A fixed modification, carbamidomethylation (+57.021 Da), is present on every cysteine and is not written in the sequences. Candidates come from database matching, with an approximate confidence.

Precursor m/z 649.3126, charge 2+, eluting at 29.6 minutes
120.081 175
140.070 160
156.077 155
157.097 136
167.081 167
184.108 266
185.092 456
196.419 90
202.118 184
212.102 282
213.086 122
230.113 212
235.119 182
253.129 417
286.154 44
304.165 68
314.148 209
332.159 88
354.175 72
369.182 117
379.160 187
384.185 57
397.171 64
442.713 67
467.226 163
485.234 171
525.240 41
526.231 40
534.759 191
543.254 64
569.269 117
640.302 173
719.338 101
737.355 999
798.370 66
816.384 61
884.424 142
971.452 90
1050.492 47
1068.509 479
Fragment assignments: imm(F) at 120.081, y1 at 156.077, int(PS-CO) at 157.097, int(PS-H2O) at 167.081, int(PS) at 185.092, a2 at 202.118, b2-H2O at 212.102, b2-NH3 at 213.086, b2 at 230.113, y2-H2O at 235.119, y2 at 253.129, int(PSF-H2O) at 314.148, int(PSF) at 332.159, y3 at 354.175, y7++ at 369.182, int(PASQ) at 384.185, b4-NH3 at 397.171, y8++ at 442.713, int(PASQT) at 485.234, y10++ at 534.759, b5-H2O at 543.254, y5 at 569.269, y6 at 640.302, y7-H2O at 719.338, y7 at 737.355, b8-H2O at 798.370, b8 at 816.384, y8 at 884.424, y9 at 971.452, y10-H2O at 1050.492, y10 at 1068.509
Candidate: QTPSFPASQTPH, 0.99
PTMs: none
Molecular formula: C57H84N16O19
Calculated monoisotopic mass: 1296.6099 Da
Precursor error: +0.6 ppm
Explained intensity: 85%
Backbone bonds with an ion: 10 of 11
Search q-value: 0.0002
Protein's organism: Sordaria macrospora
Measured neutral mass: 1296.611 Da
Order taken from the database: Q1-T2

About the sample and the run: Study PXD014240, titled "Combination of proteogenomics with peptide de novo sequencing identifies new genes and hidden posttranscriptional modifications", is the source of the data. Source species: Sordaria macrospora. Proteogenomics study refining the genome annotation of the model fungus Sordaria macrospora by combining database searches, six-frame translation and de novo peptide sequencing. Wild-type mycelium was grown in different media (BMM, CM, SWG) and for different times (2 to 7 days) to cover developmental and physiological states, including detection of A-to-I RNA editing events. Sample details: strain: R19027 (wild type); genotype: wild type; genome: PRJNA391581; material: mycelium; time: 7 days; medium: BMM liquid medium; method: trypsin digestion, pH 8. Protease: trypsin.